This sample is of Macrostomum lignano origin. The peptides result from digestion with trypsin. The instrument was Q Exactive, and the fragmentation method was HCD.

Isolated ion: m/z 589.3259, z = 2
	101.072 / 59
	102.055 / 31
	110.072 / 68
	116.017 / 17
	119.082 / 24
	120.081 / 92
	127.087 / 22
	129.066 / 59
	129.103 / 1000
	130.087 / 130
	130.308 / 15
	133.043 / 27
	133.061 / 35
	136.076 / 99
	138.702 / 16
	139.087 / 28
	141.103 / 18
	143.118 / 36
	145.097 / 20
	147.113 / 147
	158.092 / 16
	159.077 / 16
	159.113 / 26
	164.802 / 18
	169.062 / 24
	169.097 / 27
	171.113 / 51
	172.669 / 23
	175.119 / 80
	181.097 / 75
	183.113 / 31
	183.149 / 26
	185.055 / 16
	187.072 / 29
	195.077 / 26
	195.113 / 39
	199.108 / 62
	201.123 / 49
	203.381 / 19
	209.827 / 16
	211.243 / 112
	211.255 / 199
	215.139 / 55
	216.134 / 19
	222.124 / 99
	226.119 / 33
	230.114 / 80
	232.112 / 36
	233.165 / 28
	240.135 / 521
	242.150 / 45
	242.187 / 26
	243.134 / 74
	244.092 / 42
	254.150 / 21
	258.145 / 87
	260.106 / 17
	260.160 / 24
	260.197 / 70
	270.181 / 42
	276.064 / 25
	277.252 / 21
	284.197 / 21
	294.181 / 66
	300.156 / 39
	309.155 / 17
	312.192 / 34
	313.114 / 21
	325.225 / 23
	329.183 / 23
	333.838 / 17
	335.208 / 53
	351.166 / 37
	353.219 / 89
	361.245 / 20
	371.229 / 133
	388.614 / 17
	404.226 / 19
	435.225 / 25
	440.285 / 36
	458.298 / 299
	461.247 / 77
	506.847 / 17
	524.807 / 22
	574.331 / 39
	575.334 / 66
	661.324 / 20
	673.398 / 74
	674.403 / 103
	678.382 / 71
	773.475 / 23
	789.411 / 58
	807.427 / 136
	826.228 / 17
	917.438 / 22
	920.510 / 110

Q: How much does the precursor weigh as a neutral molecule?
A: M = (m/z − 1.00728) × 2 = 1176.637 Da.

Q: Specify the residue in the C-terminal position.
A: Lysine (K)

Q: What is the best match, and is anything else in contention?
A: {"EKIEGYPTIK": "confident, 99%"}

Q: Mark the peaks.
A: 102.055 a1 | 129.103 y1-H2O | 130.087 y1-NH3 | 136.076 Imm-Y | 147.113 y1 | 240.135 b2-H2O | 242.187 y2-H2O | 258.145 b2 | 260.197 y2 | 294.181 int. PTI-H2O | 300.156 int. IEG | 312.192 int. PTI | 353.219 b3-H2O | 361.245 y3 | 371.229 b3 | 440.285 y4-H2O | 458.298 y4 | 524.807 y9++ | 678.382 y6 | 789.411 y7-H2O | 807.427 y7 | 920.510 y8

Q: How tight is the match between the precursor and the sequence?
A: Theoretical m/z 589.3268; mass error -1.5 ppm.

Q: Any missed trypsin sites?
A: Cleavage did not occur after K2; the total is 1.

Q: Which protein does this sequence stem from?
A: Thioredoxin domain-containing protein (A0A1I8I8U9), residues 797 to 806 (not unique: other genes encoding it, 3).

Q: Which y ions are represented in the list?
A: y1, y2, y3, y4, y6, y7, y8 and y9.